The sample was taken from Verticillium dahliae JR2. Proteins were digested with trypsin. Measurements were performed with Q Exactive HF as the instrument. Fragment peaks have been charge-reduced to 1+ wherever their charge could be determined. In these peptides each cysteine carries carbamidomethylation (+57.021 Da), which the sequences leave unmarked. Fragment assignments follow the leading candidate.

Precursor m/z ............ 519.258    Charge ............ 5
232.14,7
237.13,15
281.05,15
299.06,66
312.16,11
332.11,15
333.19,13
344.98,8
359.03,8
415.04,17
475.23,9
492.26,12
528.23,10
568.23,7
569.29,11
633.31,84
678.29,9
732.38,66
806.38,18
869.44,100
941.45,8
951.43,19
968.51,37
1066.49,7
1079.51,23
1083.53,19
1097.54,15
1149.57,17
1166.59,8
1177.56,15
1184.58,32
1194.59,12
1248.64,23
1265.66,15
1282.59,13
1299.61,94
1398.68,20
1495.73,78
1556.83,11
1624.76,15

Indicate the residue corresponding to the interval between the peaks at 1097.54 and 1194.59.
A residue mass of 97.05, that of proline (P), matches the observed gap of 97.05.

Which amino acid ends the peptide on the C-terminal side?
Arginine (R).

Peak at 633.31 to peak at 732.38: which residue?
Here the gap is 99.07, a match for valine (V) with its residue mass of 99.07.

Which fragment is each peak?
mz,ion
232.14,y2
333.19,y3
633.31,y5
732.38,y6
869.44,y7
968.51,y8
1083.53,y9
1184.58,y10
1299.61,y11
1398.68,y12
1495.73,y13
492.26,b4
806.38,b7
1097.54,b9
1194.59,b10
1624.76,b14
1282.59,y11-NH3
475.23,b4-NH3
1177.56,b10-NH3
1166.59,a10
237.13,internal VH
312.16,internal PVD
332.11,internal DTD
528.23,internal PVDTD
678.29,internal PEHANE

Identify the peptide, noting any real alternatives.
KPEHANEKYPVDTDVHVNWTGR - very high